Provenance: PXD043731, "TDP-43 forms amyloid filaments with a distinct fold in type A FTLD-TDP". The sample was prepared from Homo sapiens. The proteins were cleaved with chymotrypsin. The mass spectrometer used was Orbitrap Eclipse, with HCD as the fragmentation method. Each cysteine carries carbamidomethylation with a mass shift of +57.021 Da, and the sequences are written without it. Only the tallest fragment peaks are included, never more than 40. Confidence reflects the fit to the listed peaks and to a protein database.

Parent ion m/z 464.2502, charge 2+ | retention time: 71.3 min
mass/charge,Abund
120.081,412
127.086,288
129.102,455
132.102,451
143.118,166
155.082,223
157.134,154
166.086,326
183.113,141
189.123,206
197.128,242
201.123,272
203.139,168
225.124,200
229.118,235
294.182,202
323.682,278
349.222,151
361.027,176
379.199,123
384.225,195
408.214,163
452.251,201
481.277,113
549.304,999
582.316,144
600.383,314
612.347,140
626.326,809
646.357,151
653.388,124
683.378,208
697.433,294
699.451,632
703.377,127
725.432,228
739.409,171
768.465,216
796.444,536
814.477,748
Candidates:
  [-17.0265]-QLGPPGTKF	almost certain
Mods: cyclisation to pyroglutamate on the N-terminus
Elemental formula: C44H66N10O12
Explained intensity: 31%
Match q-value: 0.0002
Protein match: Ankyrin-2 (ANK2, Q01484)
Position in protein: 1065-1073
Species: Homo sapiens
Measured neutral mass: 926.486 Da
Residues the ladder does not order: Q1-L2, G6-T7
Annotated peaks: 166.086 y1, 294.182 y2, 452.251 y4, 549.304 y5, 646.357 y6, 323.682 y6(2+), 703.377 y7, 225.124 b2, 379.199 b4, 197.128 a2, 384.225 internal PGTK, 481.277 internal PPGTK, 120.081 immonium F